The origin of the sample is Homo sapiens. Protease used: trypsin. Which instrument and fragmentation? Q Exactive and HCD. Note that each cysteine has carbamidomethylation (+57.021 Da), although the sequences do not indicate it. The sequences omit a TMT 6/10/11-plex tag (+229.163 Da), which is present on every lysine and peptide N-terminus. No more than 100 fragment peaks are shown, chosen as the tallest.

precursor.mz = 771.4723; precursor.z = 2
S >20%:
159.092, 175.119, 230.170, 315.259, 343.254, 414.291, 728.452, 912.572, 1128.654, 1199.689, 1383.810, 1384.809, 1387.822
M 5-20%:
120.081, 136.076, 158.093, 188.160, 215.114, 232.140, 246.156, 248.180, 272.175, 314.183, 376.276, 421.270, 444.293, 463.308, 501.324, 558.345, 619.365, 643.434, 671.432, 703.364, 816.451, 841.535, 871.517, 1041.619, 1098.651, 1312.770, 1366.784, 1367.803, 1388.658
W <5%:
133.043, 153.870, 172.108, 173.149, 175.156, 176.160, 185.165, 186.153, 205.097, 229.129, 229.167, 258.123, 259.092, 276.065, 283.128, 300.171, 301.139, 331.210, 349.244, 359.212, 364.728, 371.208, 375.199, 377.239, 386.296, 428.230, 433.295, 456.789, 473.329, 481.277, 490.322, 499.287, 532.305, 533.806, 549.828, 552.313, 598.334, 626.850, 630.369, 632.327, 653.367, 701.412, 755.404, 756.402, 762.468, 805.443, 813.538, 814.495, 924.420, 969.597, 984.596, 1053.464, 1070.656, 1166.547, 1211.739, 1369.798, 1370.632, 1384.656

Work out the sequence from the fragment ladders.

Precursor m/z 771.4723, charge 2+, neutral mass 1540.930 Da.

y ladder from the C-terminus, baseline water + proton = 19.018:
y1 175.119: +156.101 = R
y2 232.140: +57.021 = G
y3 331.210: +99.070 = V
y4 444.293: +113.083 = L/I
y5 630.369: +186.076 = W
y6 701.412: +71.043 = A
y7 814.495: +113.083 = L/I
y8 871.517: +57.022 = G
y9 984.596: +113.079 = L/I
y10 1041.619: +57.023 = G
y11 1128.654: +87.035 = S
y12 1199.689: +71.035 = A
Delta mass, final y ion to intact peptide (MH+): 342.25 = L/I with the terminal +229.16

b series (read from the N-terminus; start 1.007, a proton):
b1 343.254: +342.247 = L/I with the terminal +229.16
b2 414.291: +71.037 = A
b3 501.324: +87.033 = S
b4 558.345: +57.021 = G
b5 671.432: +113.087 = L/I
b6 728.452: +57.020 = G
b7 841.535: +113.083 = L/I
b8 912.572: +71.037 = A
b9 1098.651: +186.079 = W
b10 1211.739: +113.088 = L/I
What is left from the last b ion to MH+ less water: 312.19 = tentatively R + R

Matched peptide: IASGLGLAWIVGR. Calculated mass: 1540.929 Da. The ladders do not distinguish L from I.

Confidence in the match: firm, 99%
Ions assigned:
- y1-NH3, 158.093
- imm W, 159.092
- y1, 175.119
- y2-NH3, 215.114
- intact tag, 230.170
- y2, 232.140
- internal AW, 258.123
- internal WI-CO, 272.175
- internal WI, 300.171
- y3-NH3, 314.183
- a1, 315.259
- y3, 331.210
- b1, 343.254
- internal LAW, 371.208
- a2, 386.296
- b2, 414.291
- internal GLAW, 428.230
- y4, 444.293
- a3, 473.329
- b3, 501.324
- b4, 558.345
- y5, 630.369
- a5, 643.434
- b5, 671.432
- y6, 701.412
- b6, 728.452
- p-H2O++, 762.468
- a7, 813.538
- y7, 814.495
- b7, 841.535
- y8, 871.517
- b8, 912.572
- y9, 984.596
- y10, 1041.619
- a9, 1070.656
- b9, 1098.651
- y11, 1128.654
- y12, 1199.689
- b10, 1211.739